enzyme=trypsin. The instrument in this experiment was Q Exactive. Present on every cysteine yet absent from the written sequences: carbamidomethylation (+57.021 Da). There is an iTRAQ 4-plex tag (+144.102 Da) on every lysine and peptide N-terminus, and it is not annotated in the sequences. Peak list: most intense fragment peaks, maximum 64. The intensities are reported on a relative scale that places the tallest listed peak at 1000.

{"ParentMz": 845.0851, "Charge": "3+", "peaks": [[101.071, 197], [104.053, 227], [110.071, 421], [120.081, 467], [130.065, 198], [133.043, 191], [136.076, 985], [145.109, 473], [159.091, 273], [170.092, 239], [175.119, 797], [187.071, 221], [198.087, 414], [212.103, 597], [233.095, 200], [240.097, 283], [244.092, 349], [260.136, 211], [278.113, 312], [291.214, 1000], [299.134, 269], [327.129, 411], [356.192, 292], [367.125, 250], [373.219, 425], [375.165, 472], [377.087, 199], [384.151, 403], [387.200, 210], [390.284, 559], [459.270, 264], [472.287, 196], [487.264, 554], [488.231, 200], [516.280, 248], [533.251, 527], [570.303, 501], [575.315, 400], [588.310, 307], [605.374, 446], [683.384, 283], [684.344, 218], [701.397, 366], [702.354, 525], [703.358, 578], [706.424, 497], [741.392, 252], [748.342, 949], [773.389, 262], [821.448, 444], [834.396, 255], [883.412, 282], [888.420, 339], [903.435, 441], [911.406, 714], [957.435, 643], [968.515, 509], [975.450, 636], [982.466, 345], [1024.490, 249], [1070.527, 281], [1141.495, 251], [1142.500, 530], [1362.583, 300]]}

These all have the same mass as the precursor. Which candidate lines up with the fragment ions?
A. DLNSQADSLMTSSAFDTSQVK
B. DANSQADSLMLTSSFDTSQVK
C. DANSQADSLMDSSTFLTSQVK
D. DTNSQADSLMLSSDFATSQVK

A
Ion types: b and y; matched: 13 for A, 7 for B, 5 for C and 5 for D.

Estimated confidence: 0.99
Assignments: 291.214: y1, 957.435: b8-18, 975.450: b8, 390.284: y2, 487.264: b3, 702.354: b5, 968.515: y7, 706.424: y5, 145.109: tag ion, 120.081: immonium F, 605.374: y4, 821.448: y6, 373.219: b2, 888.420: b7, 1070.527: b9-18, 459.270: a3, 773.389: b6, 104.053: immonium M, 684.344: b5-18, 260.136: b1, 101.071: immonium Q